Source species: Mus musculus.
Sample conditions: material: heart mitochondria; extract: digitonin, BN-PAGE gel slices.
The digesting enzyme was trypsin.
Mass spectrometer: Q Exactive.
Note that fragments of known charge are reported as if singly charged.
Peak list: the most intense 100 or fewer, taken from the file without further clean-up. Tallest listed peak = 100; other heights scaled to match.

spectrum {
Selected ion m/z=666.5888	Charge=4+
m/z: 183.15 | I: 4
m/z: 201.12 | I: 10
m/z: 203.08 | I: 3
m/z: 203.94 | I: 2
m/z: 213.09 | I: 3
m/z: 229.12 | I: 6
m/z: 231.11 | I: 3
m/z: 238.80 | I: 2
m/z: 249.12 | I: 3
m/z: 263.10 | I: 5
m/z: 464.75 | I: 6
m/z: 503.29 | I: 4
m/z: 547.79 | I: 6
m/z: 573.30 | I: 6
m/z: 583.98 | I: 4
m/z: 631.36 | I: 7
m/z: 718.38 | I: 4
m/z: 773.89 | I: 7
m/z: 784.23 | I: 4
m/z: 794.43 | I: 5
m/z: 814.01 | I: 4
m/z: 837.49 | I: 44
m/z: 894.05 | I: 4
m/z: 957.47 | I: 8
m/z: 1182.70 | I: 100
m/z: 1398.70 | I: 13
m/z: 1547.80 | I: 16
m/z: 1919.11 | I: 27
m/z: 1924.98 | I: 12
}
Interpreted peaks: y4 = 503.29 | y6 +GA = 631.36 | y7 +Y = 794.43 | y8 +Y = 957.47 | y12 = 1398.70 | y17 = 1924.98 | b2 +VE = 229.12 | a2 = 201.12
Matches:
* VEFDTFGELKVPTDKYYGAQTVR: 0.90
PTMs: none; Error: -0.7 ppm; Intensity explained: 20%; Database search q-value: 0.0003; Protein: Fumarate hydratase, mitochondrial (Fh, P97807); Position in protein: 49-71